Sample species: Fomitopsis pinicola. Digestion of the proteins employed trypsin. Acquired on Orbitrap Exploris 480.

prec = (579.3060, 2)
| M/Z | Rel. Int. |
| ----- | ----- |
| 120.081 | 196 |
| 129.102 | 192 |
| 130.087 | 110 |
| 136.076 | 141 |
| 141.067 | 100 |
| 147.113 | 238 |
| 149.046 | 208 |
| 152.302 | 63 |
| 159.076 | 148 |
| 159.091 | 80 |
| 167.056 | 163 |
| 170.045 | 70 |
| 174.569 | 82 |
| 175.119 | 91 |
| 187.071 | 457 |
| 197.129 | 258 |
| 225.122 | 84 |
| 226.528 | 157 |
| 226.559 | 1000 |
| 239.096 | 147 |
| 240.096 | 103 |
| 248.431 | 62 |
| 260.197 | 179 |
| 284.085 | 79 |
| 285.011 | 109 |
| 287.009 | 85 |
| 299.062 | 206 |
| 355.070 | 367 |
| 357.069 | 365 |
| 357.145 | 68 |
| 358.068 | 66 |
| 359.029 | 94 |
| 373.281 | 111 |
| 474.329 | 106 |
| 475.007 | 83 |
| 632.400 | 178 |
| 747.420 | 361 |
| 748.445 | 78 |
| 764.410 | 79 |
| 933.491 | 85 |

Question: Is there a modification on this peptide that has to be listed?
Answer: Yes - cyclisation to pyroglutamate on the N-terminus.

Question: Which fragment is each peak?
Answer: 147.113 is y1, 260.197 is y2, 373.281 is y3, 474.329 is y4, 632.400 is y6, 747.420 is y7, 933.491 is y9, 225.122 is b2, 129.102 is y1-H2O, 130.087 is y1-NH3, 197.129 is a2

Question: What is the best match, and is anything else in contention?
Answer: (-17.03)-QIGEDSATLLK, 0.99

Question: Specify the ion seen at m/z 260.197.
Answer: The annotation at m/z 260.197 is y2, which stands for the last 2 residues (LK), charge 1+.